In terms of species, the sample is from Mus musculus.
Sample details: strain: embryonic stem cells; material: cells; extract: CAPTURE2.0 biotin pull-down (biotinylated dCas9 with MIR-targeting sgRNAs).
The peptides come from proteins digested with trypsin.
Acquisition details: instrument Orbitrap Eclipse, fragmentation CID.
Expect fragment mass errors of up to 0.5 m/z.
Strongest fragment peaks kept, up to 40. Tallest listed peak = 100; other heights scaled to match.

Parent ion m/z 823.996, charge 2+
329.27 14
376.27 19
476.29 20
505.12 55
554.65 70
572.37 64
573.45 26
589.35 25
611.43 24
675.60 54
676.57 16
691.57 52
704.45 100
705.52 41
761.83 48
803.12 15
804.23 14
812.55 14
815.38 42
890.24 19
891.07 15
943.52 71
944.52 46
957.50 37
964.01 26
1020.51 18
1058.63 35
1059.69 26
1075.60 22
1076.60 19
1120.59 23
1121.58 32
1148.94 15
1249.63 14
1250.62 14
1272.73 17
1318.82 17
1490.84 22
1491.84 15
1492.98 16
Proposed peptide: [TMT6plex]-VFLN[Deamidated]GNSLPVK[TMT6plex], probability 99%
Theoretical neutral mass: 1645.9809 Da | Share of listed intensity explained: 46% | Neutral mass: 1645.977 Da | Order not fixed by the main ion series: G5-L8, P9-V10
Labelled peaks: [(329.27, "b1"), (376.27, "y1"), (476.29, "b2"), (572.37, "y3"), (573.45, "y3 13C"), (589.35, "b3"), (704.45, "b4"), (705.52, "b4 13C"), (815.38, "p-H2O 2+"), (943.52, "y7"), (944.52, "y7 13C"), (1058.63, "y8"), (1059.69, "y8 13C"), (1075.60, "b8"), (1318.82, "y10")]